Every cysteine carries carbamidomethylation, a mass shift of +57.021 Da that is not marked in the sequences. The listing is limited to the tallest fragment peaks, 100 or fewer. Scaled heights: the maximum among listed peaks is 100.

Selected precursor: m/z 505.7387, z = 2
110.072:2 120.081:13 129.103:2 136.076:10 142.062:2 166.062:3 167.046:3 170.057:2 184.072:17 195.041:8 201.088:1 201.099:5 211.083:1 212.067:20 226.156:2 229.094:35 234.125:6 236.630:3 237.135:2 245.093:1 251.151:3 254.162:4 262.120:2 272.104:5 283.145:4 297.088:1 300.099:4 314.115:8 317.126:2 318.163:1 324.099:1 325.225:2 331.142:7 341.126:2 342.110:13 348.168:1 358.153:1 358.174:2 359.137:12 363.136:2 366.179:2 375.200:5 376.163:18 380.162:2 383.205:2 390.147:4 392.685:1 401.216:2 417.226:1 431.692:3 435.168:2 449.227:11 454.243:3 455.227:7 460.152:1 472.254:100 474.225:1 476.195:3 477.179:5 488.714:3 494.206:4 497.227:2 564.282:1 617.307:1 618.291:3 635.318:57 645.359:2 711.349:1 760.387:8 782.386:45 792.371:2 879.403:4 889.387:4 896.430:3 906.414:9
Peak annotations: 375.200 [y(3)], 472.254 [y(4)], 236.630 [y(4)²⁺], 635.318 [y(5)], 318.163 [y(5)²⁺], 782.386 [y(6)], 896.430 [y(7)], 229.094 [b(2)], 376.163 [b(3)], 201.088 [y(2)-H2O], 358.174 [y(3)-NH3], 454.243 [y(4)-H2O], 455.227 [y(4)-NH3], 617.307 [y(5)-H2O], 618.291 [y(5)-NH3], 879.403 [y(7)-NH3], 211.083 [b(2)-H2O], 212.067 [b(2)-NH3], 358.153 [b(3)-H2O], 359.137 [b(3)-NH3], 201.099 [a(2)], 348.168 [a(3)], 497.227 [prec-NH3²⁺], 234.125 [int(NF-CO)], 254.162 [int(PR)], 262.120 [int(NF)], 383.205 [int(PRE)], 417.226 [int(YPR)], 120.081 [imm(F)], 136.076 [imm(Y)]
Suggested sequence: NNFYPREA (confidence 99%)
Elemental formula: C45H63N13O14
Theoretical neutral mass: 1009.4617 Da
Precursor error: +1.1 ppm
Matched intensity: 69%
Cleavages seen: 5 of 7
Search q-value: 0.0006
Precursor neutral mass: 1009.463 Da
Cleavage: one end was not made by the enzyme
Order taken from the database: R6-A8

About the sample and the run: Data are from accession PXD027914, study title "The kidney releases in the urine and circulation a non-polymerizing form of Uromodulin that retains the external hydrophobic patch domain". The sample was sourced from Homo sapiens. Experimental condition: method: Orbitrap Fusion Lumos, chymotrypsin digest, EThcD. The digestion used chymotrypsin. Fragmentation | HCD.